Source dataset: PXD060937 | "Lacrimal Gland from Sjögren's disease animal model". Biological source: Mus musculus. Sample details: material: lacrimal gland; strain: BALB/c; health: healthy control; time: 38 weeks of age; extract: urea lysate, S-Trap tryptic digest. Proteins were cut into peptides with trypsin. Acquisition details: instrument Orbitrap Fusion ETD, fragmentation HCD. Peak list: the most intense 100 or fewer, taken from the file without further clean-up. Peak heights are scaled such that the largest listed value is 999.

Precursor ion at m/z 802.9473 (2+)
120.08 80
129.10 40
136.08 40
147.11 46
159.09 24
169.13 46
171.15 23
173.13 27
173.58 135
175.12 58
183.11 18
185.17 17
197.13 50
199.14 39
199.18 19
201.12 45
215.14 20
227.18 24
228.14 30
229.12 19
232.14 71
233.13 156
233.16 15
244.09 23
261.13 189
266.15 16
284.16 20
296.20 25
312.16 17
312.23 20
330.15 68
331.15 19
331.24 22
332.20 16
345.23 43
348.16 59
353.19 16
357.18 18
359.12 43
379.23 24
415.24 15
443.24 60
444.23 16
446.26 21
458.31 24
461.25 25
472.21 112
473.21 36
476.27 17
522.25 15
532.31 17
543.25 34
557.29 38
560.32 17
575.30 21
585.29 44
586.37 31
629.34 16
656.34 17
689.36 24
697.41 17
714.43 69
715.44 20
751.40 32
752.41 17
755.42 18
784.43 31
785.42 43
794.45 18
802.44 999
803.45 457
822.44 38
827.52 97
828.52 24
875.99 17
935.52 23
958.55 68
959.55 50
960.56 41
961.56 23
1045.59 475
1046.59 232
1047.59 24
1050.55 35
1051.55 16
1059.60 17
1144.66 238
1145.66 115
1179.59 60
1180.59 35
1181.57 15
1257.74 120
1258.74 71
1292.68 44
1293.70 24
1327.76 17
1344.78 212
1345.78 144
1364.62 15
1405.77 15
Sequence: M(ox)LSLVSMLQQLIGR, very high, 99%
Molecular formula: C69H125N19O20S2
Calculated monoisotopic mass: 1603.8790 Da
Precursor error: +0.7 ppm
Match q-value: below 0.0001
Source protein: CDK5 regulatory subunit-associated protein 3 (Cdk5rap3, Q3U506)
Protein's organism: Mus musculus
Neutral mass: 1603.880 Da
Residues the ladder does not order: M1-L2
Peaks accounted for:
1045.59	y_9
1144.66	y_10
1046.59	y_9 iso1
1344.78	y_12
261.13	b_2
233.13	a_2
1345.78	y_12 iso1
1257.74	y_11
1145.66	y_10 iso1
827.52	y_7
232.14	y_2
1258.74	y_11 iso1
714.43	y_6
958.55	y_8
330.15	b_3-H2O
443.24	b_4-H2O
348.16	b_3
175.12	y_1
959.55	y_8 iso1
197.13	b_2-CH4SO
201.12	LS internal
345.23	y_3
960.56	y_8 iso2
586.37	y_5
173.13	LS-CO internal
461.25	b_4
1047.59	y_9 iso2
828.52	y_7 iso1
227.18	LI internal
458.31	y_4
961.56	y_8 iso3
284.16	b_3-CH4SO
715.44	y_6 iso1
331.15	b_3-H2O iso1
199.18	LI-CO internal
183.11	LS-H2O internal
1327.76	y_12-NH3
560.32	b_5
697.41	y_6-NH3
629.34	b_6-H2O